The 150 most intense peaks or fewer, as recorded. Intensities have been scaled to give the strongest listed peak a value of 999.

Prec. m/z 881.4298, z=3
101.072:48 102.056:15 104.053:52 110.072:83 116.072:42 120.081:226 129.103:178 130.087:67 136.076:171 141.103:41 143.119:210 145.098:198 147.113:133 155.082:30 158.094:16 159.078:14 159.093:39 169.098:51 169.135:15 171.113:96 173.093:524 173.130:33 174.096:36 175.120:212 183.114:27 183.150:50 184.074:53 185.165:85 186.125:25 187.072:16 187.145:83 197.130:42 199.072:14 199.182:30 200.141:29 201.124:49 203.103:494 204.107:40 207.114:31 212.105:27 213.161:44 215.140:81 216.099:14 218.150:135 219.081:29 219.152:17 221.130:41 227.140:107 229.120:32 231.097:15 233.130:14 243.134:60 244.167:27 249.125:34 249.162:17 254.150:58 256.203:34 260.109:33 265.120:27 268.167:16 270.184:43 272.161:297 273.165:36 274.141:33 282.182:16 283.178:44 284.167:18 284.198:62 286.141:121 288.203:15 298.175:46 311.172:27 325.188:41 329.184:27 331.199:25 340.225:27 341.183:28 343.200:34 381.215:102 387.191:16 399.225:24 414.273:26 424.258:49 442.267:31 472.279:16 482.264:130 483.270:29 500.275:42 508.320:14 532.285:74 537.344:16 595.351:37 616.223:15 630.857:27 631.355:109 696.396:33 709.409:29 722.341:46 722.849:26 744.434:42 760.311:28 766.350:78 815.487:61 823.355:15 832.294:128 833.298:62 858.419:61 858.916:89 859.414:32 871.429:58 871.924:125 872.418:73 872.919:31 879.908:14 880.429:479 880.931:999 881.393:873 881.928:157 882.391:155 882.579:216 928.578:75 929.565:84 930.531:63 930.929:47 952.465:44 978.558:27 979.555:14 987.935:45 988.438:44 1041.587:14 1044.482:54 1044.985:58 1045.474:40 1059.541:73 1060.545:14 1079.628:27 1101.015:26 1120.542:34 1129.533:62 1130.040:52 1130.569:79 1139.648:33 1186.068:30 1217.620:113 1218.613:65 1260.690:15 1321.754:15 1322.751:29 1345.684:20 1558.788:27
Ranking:
1. TAVLGLIDTEADERDDTMTITYAK, almost certain
PTMs: none | Molecular formula: C112H184N28O43S | Mass error: -4.4 ppm | Matched intensity: 28% | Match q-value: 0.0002 | Species: Neurospora crassa | Precursor neutral mass: 2641.268 Da | Stretches of unproven order: T1-A2, D8-D12, E13-M18
Fragment annotation: y1 +K 147.113; y2 +A 218.150; y3 +Y 381.215; y4 +T 482.264; y5 +I 595.351; y5++ 298.175; y6 +T 696.396; y12++ 722.341; y17++ 987.935; y18++ +I 1044.482; y19++ +L 1101.015; y20++ +G 1129.533; y21++ +L 1186.068; b2 +TA 173.093; b3 +V 272.161; b5 +LG 442.267; y1-H2O 129.103; y1-NH3 130.087; y2-H2O 200.141; y2-NH3 201.124; y20-H2O++ 1120.542; b2-H2O 155.082; b3-H2O 254.150; b5-H2O 424.258; b6-H2O 537.344; a2 145.098; a3 244.167; a5 414.273; VLG internal 270.184; AVL internal 284.198; GLID internal 399.225; imm. E 102.056; imm. M 104.053; imm. Y 136.076; b2 iso1 174.096; y2 iso1 219.152; b3 iso1 273.165; y4 iso1 483.270; y12++ iso1 722.849; y17++ iso1 988.438; y18++ iso1 1044.985; y20++ iso1 1130.040

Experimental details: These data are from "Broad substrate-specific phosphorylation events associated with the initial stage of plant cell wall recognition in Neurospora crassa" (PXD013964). The sample under study is from Neurospora crassa. Sample conditions: strain: FGSC 2489; genotype: wild type; medium: Vogel's salts, pre-grown on 2% sucrose; treatment: cellobiose; dose: 0.5%; time: 2 minute. Proteins were digested with trypsin. MS used: Q Exactive.